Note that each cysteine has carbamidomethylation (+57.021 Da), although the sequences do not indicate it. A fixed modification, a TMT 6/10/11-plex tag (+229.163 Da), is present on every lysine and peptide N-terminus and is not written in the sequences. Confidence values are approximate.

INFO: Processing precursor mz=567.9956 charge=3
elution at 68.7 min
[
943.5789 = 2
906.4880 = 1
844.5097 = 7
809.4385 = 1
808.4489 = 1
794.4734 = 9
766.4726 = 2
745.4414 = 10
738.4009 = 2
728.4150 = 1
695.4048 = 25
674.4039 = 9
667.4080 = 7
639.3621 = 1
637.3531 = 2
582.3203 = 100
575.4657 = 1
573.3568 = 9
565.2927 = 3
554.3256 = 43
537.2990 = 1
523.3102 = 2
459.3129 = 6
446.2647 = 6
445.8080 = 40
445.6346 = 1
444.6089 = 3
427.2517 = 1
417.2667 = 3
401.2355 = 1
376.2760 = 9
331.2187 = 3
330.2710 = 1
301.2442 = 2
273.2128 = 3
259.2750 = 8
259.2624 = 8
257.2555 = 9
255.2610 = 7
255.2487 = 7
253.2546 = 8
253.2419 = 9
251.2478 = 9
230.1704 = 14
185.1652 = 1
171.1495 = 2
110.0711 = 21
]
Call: TNHLVVATNM(+15.99)K (firm, 99%)
Elemental formula: C68[13C]8H130N18[15N]2O21S | Monoisotopic mass: 1700.9649 Da | Error: +0.0 ppm | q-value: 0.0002 | Observed mass: 1700.965 Da
Marked peaks: 376.28: y1 | 523.31: y2 | 637.35: y3 | 738.40: y4 | 809.44: y5 | 331.22: b1 | 582.32: b3 | 695.40: b4 | 794.47: b5 | 459.31: y2-64 | 573.36: y3-64 | 674.40: y4-64 | 745.44: y5-64 | 844.51: y6-64 | 943.58: y7-64 | 427.25: b2-18 | 565.29: b3-17 | 417.27: a2 | 554.33: a3 | 667.41: a4 | 766.47: a5 | 110.07: immonium H | 230.17: tag ion

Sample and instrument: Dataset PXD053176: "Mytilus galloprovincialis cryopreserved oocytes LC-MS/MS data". The sample analysed here came from Mytilus galloprovincialis. Conditions of this sample: material: oocytes; multiplexed conditions: seawater control, DMSO 1.5 M, ethylene glycol 1.5 M, each cryoprotectant with flash freezing or monitored slow freezing; fraction: 6. Digestion was done with trypsin. Measurements were performed with LTQ Orbitrap Elite as the instrument.